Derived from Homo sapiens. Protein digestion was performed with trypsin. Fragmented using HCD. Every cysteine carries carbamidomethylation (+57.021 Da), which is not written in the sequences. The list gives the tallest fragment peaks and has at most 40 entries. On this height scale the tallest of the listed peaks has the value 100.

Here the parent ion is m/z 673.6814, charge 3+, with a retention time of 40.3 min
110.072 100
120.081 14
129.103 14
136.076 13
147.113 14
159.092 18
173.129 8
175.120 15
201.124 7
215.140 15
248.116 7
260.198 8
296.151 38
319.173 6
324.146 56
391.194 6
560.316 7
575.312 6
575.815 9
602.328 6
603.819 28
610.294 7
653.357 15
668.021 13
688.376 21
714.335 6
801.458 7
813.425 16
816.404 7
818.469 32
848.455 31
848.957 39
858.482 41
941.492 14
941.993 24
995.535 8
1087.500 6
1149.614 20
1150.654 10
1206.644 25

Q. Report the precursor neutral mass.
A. 2018.022 Da, which is the difference m/z − 1.00728 multiplied by 3.

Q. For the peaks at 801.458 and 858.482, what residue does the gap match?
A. Here the gap is 57.024, a match for glycine (G) with its residue mass of 57.021.

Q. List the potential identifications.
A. HWATFAVGPGHGIQLQSGR (confident)

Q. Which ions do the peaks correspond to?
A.
ion	m/z
y1	175.120
y3	319.173
y5	560.316
y6	688.376
y7	801.458
y8	858.482
y9	995.535
y11	1149.614
y11++	575.312
y12	1206.644
y12++	603.819
y13++	653.357
y17++	848.455
y18++	941.492
b2	324.146
b6	714.335
a2	296.151
Imm-H	110.072
Imm-F	120.081
Imm-W	159.092
y17++ M+1	848.957
y18++ M+1	941.993